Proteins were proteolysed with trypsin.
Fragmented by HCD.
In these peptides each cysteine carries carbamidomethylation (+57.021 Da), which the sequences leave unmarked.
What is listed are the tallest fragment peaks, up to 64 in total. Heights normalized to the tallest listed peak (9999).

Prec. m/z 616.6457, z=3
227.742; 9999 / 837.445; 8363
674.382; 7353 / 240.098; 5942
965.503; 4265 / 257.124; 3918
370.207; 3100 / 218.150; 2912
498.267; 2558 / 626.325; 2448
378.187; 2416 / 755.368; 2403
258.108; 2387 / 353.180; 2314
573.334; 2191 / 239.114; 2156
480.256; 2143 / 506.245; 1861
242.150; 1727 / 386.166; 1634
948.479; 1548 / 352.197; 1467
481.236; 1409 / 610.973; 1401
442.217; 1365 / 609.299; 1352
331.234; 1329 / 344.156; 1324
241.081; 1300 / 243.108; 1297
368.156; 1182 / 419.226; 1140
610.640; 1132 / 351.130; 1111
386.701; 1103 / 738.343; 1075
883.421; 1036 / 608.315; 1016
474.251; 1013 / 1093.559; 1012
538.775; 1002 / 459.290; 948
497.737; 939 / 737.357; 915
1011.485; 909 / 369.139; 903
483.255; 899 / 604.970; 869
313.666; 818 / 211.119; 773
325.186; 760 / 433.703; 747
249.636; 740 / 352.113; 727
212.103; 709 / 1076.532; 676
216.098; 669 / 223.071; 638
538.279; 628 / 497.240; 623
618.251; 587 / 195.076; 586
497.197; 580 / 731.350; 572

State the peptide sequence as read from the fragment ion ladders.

Neutral mass 1846.915 Da (precursor m/z 616.6457, 3+).

y series read C-terminus first; origin at water plus a proton (19.018):
y2 218.150: +199.132 = possibly A + K (order not shown)
y3 331.234: +113.084 = L/I
y4 459.290: +128.056 = Q
y5 573.334: +114.044 = N
y6 674.382: +101.048 = T
y7 837.445: +163.063 = Y
y8 965.503: +128.058 = Q
y9 1093.559: +128.056 = Q
Intact peptide (MH+) less the final y ion: 754.36 = a gap of unknown composition

b series | from N-terminus | start H+ (1.007):
b2 257.124: +256.117 = a mass that would fit Q + Q
b3 370.207: +113.083 = L/I
b4 498.267: +128.060 = Q
b5 626.325: +128.058 = Q
b6 755.368: +129.043 = E
b7 883.421: +128.053 = Q
b8 1011.485: +128.064 = Q

From these steps alone: (256.117 Da)LQQEQQYTNQL(199.132 Da). I and L are not distinguished.

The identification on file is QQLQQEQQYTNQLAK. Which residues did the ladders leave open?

QQ weighs 256.117, for the gap of 256.117.
AK weighs 199.132, for the gap of 199.132.
The peptide's calculated mass is 1846.917 Da.

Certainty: 99%
Peak annotations: 837.445 y7, 674.382 y6, 240.098 b2-NH3, 965.503 y8, 257.124 b2, 370.207 b3, 218.150 y2, 498.267 b4, 626.325 b5, 755.368 b6, 258.108 internal QE, 353.180 b3-NH3, 573.334 y5, 239.114 b2-H2O, 480.256 b4-H2O, 242.150 internal QL, 386.166 internal QQE, 948.479 y8-NH3, 352.197 b3-H2O, 481.236 b4-NH3, 610.973 prec-NH3+++, 609.299 b5-NH3, 331.234 y3, 344.156 internal TNQ, 243.108 internal NQ, 368.156 internal QQE-H2O, 419.226 y7++, 610.640 prec-H2O+++, 738.343 b6-NH3, 883.421 b7, 608.315 b5-H2O, 474.251 y8-H2O++, 1093.559 y9, 538.775 y9-NH3++, 459.290 y4, 737.357 b6-H2O, 1011.485 b8, 483.255 y8++, 1076.532 y9-NH3, 216.098 internal TN, 538.279 y9-H2O++, 731.350 y12-NH3++